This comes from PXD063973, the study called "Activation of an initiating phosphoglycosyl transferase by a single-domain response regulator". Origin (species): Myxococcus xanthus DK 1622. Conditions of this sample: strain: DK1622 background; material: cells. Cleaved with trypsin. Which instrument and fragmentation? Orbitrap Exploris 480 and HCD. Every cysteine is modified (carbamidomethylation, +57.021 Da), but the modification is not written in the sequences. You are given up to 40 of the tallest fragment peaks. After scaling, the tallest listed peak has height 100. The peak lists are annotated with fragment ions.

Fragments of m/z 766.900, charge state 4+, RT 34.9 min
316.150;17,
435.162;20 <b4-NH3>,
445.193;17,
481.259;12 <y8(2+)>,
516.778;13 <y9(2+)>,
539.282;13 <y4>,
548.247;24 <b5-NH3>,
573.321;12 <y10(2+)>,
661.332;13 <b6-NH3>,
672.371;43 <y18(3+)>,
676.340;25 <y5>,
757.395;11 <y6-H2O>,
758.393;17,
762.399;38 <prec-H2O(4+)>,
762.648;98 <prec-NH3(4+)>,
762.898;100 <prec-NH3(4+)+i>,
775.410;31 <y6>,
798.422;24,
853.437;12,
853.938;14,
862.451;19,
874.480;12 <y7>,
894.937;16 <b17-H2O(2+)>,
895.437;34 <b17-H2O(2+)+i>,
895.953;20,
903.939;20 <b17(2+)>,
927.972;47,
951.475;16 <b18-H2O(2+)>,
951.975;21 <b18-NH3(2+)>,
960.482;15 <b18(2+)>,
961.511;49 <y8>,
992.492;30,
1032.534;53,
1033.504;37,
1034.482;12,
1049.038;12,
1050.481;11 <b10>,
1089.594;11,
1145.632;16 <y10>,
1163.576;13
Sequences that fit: {"QHDALLGAEDPKLSEMALLASVVHTYQK": "90%"}
Formula: C135H218N36O43S; Cleavages seen: 9 of 27; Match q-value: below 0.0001; Protein: Propionyl-CoA carboxylase, alpha subunit (pccA, Q1DDA2); Location: 445-472; Protein's organism: Myxococcus xanthus; Neutral mass: 3063.571 Da; Order taken from the database: Q1-D10, P11-A17, T25-K28